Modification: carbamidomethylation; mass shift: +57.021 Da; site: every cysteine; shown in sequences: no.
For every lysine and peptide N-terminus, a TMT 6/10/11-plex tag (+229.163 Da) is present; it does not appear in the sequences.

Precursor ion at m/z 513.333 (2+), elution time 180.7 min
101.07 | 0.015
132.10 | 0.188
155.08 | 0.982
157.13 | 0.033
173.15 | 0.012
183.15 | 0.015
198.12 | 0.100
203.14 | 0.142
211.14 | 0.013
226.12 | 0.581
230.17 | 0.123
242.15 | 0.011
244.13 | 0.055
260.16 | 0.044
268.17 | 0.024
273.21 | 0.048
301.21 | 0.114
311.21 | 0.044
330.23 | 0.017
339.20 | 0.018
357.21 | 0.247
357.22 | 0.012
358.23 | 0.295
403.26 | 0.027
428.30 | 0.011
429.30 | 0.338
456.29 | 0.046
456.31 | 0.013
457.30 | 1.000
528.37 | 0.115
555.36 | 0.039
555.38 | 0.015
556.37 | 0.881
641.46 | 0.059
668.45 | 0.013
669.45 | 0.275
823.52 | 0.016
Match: AGVVLPGAL
Match confidence: confident, 99%
Matched intensity: 93%
Cleavages seen: 8 of 8
Measured neutral mass: 1024.651 Da
Stretches of unproven order: none
Ions assigned: 132.10: y(1) | 155.08: int PG | 183.15: int LP-CO | 203.14: y(2) | 211.14: int LP | 226.12: int PGA | 230.17: whole tag | 242.15: y(3)-H2O | 260.16: y(3) | 268.17: int LPG | 273.21: a(1) | 301.21: b(1) | 330.23: a(2) | 339.20: y(4)-H2O | 357.21: y(4) | 358.23: b(2) | 429.30: a(3) | 457.30: b(3) | 528.37: a(4) | 556.37: b(4) | 641.46: a(5) | 669.45: b(5) | 823.52: b(7)

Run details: Sample organism: Emiliania huxleyi. Quantitative TMT proteomics of whole-cell Emiliania huxleyi proteome over a 24 hour light/dark cycle, and comparing calcifying C-cells with non-calcifying N-cells. The design samples time points across the diel cycle. Proteolysis: trypsin. Mass spectrometer: Q Exactive HF. Fragmentation method: HCD.